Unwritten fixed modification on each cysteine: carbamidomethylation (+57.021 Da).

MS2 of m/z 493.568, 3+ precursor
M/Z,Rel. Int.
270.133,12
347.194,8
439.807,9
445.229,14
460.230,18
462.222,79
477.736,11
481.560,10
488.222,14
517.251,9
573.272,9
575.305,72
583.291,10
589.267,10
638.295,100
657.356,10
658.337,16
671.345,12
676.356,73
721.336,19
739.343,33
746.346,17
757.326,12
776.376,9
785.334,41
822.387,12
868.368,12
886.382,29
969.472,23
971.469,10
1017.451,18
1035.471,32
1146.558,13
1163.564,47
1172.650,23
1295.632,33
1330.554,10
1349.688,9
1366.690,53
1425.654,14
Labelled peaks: {"347.194": "y3", "462.222": "y4", "575.305": "y5", "676.356": "y6", "1035.471": "y9", "1163.564": "y10", "658.337": "y6-H2O", "971.469": "y9-CH4SO", "638.295": "b5-H2O", "739.343": "b6-CH4SO", "785.334": "b6-H2O", "886.382": "b7-H2O", "488.222": "internal-KPDM[Oxidation]"}
Shortlist:
1. EWKPDM[Oxidation]TLDEAK | 99%
Formula: C64H99N15O23S; Bonds covered: 6 of 11; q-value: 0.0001; Precursor neutral mass: 1477.682 Da; Order not fixed by the main ion series: E1-W2, P4-M6, E10-K12

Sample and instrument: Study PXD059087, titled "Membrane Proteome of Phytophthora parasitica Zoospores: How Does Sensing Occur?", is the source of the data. The sample material stems from Phytophthora nicotianae. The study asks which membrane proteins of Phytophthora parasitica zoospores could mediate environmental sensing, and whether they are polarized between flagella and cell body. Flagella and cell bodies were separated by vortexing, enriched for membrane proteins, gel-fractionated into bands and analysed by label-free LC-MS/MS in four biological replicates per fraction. Cleaved with trypsin. Data were collected on timsTOF Pro.